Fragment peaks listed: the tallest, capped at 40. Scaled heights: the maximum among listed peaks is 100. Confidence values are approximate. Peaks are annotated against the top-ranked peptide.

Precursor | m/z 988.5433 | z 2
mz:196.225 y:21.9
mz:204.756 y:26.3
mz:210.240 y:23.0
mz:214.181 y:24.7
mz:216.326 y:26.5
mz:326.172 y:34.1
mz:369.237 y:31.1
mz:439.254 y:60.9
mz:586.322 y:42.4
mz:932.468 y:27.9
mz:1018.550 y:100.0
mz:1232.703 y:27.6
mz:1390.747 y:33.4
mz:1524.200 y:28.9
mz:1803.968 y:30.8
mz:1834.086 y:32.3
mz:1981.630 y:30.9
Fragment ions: y9 = 1018.55, y11 +TL = 1232.70, y13 +SA = 1390.75, b3 +[-17.0265]-QTL = 326.17, b4 +L = 439.25, b5 +F = 586.32
Likeliest peptide: [-17.0265]-QTLLFSATLPNSLVDFVK
Conf.: fairly high
Mods: cyclisation to pyroglutamate on the N-terminus
Molecular formula: C93H146N20O27
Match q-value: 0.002
From protein: ATP-dependent RNA helicase DBP10 (DBP10, Q12389)
Residues: 314-331
Stretches of unproven order: Q1-L3, S6-A7, T8-L9, P10-K18

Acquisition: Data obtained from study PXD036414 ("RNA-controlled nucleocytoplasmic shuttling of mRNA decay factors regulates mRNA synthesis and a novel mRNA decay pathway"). The sample under study is from Saccharomyces cerevisiae. Experimental condition: treatment: anti-FLAG pull-down (bait Xrn1-FLAG); extract: SDS-PAGE in-gel tryptic digest. The proteins were cleaved with trypsin. MS instrument: Q Exactive | fragmentation: HCD.